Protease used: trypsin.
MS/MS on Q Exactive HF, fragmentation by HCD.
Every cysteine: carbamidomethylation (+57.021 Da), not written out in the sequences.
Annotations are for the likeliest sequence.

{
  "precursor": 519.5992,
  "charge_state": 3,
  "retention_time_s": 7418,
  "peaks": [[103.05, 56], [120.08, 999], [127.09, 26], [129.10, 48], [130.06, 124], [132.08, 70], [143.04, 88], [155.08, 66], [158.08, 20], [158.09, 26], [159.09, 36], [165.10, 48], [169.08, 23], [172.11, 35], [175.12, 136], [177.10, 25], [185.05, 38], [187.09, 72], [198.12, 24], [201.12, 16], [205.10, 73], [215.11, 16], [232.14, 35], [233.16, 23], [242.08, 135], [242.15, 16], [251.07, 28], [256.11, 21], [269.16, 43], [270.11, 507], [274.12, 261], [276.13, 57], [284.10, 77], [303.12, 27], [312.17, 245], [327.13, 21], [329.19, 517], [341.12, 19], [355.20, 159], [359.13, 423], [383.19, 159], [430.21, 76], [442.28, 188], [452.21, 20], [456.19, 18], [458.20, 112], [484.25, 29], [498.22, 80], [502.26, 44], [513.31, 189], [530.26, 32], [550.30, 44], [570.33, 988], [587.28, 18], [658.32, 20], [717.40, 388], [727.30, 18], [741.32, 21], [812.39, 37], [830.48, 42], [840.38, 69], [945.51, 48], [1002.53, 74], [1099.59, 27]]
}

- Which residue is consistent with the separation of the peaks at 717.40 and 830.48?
  The step is 113.08; leucine or isoleucine (L/I) has residue mass 113.08 and matches it.

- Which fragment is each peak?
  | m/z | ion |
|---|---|
| 175.12 | y1 +R |
| 232.14 | y2 +G |
| 329.19 | y3 +P |
| 165.10 | y3++ |
| 442.28 | y4 +L |
| 513.31 | y5 +A |
| 570.33 | y6 +G |
| 717.40 | y7 +F |
| 830.48 | y8 +L |
| 945.51 | y9 +D |
| 1002.53 | y10 +G |
| 1099.59 | y11 +P |
| 550.30 | y11++ |
| 359.13 | b3 +DWG |
| 458.20 | b4 +V |
| 727.30 | b7 +PGD |
| 840.38 | b8 +L |
| 158.09 | y1-NH3 |
| 215.11 | y2-NH3 |
| 312.17 | y3-NH3 |
| 284.10 | b2-H2O |
| 341.12 | b3-H2O |
| 274.12 | a2 |
| 430.21 | a4 |
| 812.39 | a8 |
| 127.09 | internal PG-CO |
| 155.08 | internal PG |
| 177.10 | internal FG-CO |
| 205.10 | internal FG |
| 242.15 | internal GAL |
| 270.11 | internal PGD |
| 276.13 | internal FGA |
| 383.19 | internal PGDL |
| 530.26 | internal PGDLF |
| 587.28 | internal PGDLFG |
| 120.08 | immonium F |
| 159.09 | immonium W |

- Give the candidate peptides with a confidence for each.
  DWGVPGDLFGALPGR
Posterior probability: 99%

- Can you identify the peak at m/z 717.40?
  m/z: 717.40 | Ion: y7 | Description: the last 7 residues (FGALPGR), charge 1+

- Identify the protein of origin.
  Peroxiredoxin Q, chloroplastic (PRXQ, Q9LU86, Arabidopsis thaliana), residues 167 to 181 (not unique: other genes encoding it, 2).

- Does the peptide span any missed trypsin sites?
  Missed cleavages: none.

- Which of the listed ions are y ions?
  y1, y2, y3, y4, y5, y6, y7, y8, y9, y10 and y11.